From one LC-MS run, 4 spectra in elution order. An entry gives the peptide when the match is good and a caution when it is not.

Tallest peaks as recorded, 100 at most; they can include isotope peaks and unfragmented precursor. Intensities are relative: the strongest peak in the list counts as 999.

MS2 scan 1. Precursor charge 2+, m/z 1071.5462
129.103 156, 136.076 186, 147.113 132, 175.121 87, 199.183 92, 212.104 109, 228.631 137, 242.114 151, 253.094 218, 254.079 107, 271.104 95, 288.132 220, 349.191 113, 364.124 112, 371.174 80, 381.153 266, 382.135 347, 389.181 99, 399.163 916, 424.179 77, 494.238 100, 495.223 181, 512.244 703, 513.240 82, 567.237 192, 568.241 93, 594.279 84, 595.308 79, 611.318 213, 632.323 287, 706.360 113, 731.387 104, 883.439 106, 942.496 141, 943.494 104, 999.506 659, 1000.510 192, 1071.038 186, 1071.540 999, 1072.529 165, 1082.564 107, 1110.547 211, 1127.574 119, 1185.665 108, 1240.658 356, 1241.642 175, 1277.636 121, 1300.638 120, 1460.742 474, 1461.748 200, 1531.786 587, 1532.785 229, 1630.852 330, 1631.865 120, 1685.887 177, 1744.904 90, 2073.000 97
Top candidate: not identified
Neutral mass: 2141.078 Da

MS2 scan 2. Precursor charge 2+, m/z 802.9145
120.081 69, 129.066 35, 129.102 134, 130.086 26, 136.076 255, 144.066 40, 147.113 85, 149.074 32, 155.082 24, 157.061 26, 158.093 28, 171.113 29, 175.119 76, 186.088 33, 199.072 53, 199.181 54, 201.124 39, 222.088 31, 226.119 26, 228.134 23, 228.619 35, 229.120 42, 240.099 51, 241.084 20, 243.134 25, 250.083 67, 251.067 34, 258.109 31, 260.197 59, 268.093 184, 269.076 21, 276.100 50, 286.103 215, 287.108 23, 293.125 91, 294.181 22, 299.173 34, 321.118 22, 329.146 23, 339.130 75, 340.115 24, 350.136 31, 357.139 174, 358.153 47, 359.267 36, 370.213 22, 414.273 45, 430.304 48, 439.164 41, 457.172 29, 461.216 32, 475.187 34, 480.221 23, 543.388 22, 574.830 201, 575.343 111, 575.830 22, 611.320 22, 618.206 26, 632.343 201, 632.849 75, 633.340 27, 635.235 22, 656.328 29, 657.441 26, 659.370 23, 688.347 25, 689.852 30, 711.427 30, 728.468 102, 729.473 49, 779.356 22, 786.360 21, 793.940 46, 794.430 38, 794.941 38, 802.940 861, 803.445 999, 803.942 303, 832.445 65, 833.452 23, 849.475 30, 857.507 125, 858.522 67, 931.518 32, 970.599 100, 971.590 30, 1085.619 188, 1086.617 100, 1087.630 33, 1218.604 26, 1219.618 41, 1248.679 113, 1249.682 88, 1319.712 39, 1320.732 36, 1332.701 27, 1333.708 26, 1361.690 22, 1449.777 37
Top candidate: (ac)-ENAYDLEANLAVLK
How sure: moderate, 70%
Next best: other - very low, 30%
Neutral mass: 1603.814 Da
Identified fragments:
136.08,imm. Y
286.10,b2
1085.62,y10
268.09,b2-H2O
357.14,b3
129.10,y1-H2O
857.51,y8
1248.68,y11
728.47,y7
1086.62,y10 13C
970.60,y9
1249.68,y11 13C
147.11,y1
339.13,b3-H2O
260.20,y2
729.47,y7 13C
430.30,y4
229.12,int DL
144.07,a1
201.12,int DL-CO
1319.71,y12
359.27,y3
299.17,int ANL
186.09,int NA
350.14,int AYD
258.11,a2
711.43,y7-NH3
171.11,int AV
158.09,int NA-CO
130.09,y1-NH3
618.21,b5-NH3
657.44,y6
243.13,int LE
340.12,b3-NH3
287.11,b2 13C
228.13,int NL
329.15,a3
543.39,y5
635.24,b5
269.08,b2-NH3

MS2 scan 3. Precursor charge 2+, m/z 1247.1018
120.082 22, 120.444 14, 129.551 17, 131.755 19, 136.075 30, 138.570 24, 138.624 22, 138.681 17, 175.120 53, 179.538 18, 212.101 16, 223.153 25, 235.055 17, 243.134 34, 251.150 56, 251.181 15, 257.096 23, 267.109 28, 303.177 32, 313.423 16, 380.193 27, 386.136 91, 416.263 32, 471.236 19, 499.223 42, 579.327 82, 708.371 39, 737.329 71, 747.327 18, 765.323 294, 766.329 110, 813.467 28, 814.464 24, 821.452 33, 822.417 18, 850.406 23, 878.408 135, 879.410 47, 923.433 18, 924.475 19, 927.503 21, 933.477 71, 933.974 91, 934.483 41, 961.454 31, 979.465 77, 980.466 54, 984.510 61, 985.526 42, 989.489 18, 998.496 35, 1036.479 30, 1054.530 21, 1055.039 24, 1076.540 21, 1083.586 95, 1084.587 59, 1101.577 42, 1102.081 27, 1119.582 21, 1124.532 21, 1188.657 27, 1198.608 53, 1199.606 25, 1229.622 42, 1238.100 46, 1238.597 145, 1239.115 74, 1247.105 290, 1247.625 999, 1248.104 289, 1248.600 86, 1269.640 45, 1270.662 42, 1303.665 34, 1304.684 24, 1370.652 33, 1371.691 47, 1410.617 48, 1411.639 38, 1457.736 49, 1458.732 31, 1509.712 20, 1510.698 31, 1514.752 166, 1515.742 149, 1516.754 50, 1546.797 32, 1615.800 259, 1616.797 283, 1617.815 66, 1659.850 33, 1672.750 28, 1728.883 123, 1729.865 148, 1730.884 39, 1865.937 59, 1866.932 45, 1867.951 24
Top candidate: C(pyrocam)LELEHLTGSTADVYLEYIQR
How sure: moderate, 75%
Next best: other - very low, 25%
Neutral mass: 2492.189 Da
Identified fragments:
765.32,b6
1247.11,precursor(2+)
1616.80,y14 13C
1615.80,y14
1514.75,y13
1515.74,y13 13C
1238.60,precursor-NH3(2+)
878.41,b7
1728.88,y15
766.33,b6 13C
1083.59,y8
386.14,b3
933.97,y16(2+) 13C
579.33,y4
979.47,b8
933.48,y16(2+)
737.33,a6
984.51,y7
1084.59,y8 13C
1865.94,y16
251.15,int HL
980.47,b8 13C
175.12,y1
1198.61,y9
1516.75,y13 13C2
1457.74,y12
1410.62,b13
879.41,b7 13C
1238.10,precursor-H2O(2+)
1269.64,y10
1866.93,y16 13C
499.22,b4
934.48,y16(2+) 13C2
708.37,y5
243.13,int LE
821.45,y6
416.26,y3
303.18,y2
1458.73,y12 13C
961.45,b8-H2O
136.08,imm. Y
1036.48,b9
1672.75,b15
267.11,int EH
380.19,int LEH
223.15,int HL-CO
1199.61,y9 13C
1867.95,y16 13C2
1055.04,y18(2+) 13C
257.10,b2
1054.53,y18(2+)
1509.71,b14
924.48,y16-H2O(2+)
989.49,y17-NH3(2+)

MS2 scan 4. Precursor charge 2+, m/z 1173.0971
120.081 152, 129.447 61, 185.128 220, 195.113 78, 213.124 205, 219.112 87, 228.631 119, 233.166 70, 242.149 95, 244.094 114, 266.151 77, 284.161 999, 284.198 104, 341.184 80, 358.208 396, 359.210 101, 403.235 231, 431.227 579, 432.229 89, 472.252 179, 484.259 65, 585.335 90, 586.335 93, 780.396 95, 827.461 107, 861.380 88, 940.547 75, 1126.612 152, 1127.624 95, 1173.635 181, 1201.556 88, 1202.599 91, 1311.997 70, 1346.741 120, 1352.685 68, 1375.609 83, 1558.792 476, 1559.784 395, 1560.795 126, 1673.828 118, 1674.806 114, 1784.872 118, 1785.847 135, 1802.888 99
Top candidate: (ac)-GLAFIQDPDGYWIEILNPNK
How sure: high, 90%
Next best: -
Calculated mass: 2344.1739 Da; Explained intensity: 72%; Neutral mass: 2344.180 Da
Identified fragments:
284.16,b3
431.23,b4
1558.79,y13
358.21,y3
1559.78,y13 13C
403.24,a4
185.13,a2
213.12,b2
472.25,y4
120.08,imm. F
1560.80,y13 13C2
1673.83,y14
244.09,int QD
827.46,y7
359.21,y3 13C
242.15,int IQ
585.34,y5
432.23,b4 13C
1201.56,b11-H2O
219.11,int AF
341.18,y3-NH3
195.11,b2-H2O
266.15,b3-H2O
940.55,y8

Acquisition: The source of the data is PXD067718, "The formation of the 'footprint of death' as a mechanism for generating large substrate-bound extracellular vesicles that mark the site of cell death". Organism of origin: Homo sapiens. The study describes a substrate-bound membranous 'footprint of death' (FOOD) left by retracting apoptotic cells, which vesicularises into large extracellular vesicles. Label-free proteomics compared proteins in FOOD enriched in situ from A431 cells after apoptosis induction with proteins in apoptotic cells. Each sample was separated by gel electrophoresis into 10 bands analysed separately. Conditions of this sample: strain: A431; treatment: BH3-mimetic cocktail (ABT-737 plus S63845); dose: 2.5 µM ABT-737, 0.5 µM S63845. The sample was digested using trypsin. The spectra come from Orbitrap Eclipse, and fragmentation was by HCD.